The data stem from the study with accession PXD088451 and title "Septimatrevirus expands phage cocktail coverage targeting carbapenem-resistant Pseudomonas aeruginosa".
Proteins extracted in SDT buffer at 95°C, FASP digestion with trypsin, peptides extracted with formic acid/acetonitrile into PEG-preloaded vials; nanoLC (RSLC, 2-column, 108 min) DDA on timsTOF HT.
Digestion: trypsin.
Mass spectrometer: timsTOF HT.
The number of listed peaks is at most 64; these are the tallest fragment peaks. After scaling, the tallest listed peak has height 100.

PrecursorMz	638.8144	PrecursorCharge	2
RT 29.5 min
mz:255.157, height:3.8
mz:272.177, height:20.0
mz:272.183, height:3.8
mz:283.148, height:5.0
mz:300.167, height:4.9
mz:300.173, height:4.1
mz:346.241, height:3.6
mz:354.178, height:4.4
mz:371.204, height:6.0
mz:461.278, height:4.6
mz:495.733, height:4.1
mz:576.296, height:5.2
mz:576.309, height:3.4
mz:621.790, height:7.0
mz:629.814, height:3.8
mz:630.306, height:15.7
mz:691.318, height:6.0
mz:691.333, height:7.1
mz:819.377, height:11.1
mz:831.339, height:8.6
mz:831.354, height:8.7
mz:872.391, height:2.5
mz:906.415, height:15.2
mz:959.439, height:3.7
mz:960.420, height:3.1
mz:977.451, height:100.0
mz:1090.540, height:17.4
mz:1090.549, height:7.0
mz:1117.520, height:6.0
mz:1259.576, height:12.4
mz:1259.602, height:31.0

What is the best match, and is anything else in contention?
WLASQDDDKAK
Probability correct: 0.99

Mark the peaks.
272.18 (a2), 300.17 (b2), 346.24 (y3), 371.20 (b3), 461.28 (y4), 576.30 (y5), 629.81 (p-H2O++), 630.31 (p-NH3++), 691.33 (y6), 819.38 (y7), 906.42 (y8), 959.44 (y9-H2O), 960.42 (y9-NH3), 977.45 (y9), 1090.54 (y10)

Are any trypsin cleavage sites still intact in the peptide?
The missed-cleavage count is 1, with no cut after K9.

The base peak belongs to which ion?
The ion y9 accounts for m/z 977.451: the last 9 residues (ASQDDDKAK), charge 1+.

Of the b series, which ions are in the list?
b2 and b3.

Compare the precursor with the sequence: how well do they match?
The theoretical value, m/z 638.8120, yields a relative error of +3.7 ppm.